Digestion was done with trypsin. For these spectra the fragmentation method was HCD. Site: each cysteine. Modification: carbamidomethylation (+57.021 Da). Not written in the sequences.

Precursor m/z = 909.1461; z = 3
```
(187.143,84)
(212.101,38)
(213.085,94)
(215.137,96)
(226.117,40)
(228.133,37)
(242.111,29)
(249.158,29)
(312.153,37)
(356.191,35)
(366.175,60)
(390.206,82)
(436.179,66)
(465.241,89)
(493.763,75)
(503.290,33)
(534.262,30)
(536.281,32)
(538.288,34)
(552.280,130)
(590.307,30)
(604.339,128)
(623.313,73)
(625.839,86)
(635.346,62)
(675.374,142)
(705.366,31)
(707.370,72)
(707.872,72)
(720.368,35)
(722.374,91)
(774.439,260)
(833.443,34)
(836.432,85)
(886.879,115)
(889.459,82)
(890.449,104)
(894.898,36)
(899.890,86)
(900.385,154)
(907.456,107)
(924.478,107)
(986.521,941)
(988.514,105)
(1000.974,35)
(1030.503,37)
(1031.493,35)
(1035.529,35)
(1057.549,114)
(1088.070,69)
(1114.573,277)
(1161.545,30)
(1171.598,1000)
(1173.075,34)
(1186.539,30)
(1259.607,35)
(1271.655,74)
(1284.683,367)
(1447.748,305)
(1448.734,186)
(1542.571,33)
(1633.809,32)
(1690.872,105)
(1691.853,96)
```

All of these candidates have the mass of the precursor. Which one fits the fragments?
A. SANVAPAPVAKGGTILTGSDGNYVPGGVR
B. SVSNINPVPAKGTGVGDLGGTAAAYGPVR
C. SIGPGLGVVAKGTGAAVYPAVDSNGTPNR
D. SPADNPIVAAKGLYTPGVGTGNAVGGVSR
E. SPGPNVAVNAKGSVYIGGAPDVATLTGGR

E, namely SPGPNVAVNAKGSVYIGGAPDVATLTGGR.

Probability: 0.99
Assigned peaks: 1171.598 y13, 986.521 y10, 1284.683 y14, 1447.748 y15, 1114.573 y12, 774.439 y8, 675.374 y7, 552.280 b6, 604.339 y6, 1057.549 y11, 907.456 b10, 1690.872 y18, 890.449 b10-NH3, 215.137 int. TL, 213.085 int. PD, 722.374 b8, 465.241 int. PGPNV, 836.432 b9, 187.143 int. TL-CO, 390.206 y4, 889.459 y9, 493.763 y10^2+, 623.313 b7, 436.179 b5-NH3, 366.175 int. PGPN, 226.117 int. GAP, 212.101 int. PN, 312.153 int. PDV, 228.133 int. IGG, 356.191 int. AVNA, 503.290 y5, 536.281 int. PGPNVA, 705.366 b8-NH3, 590.307 b13^2+, 534.262 b6-H2O, 242.111 b3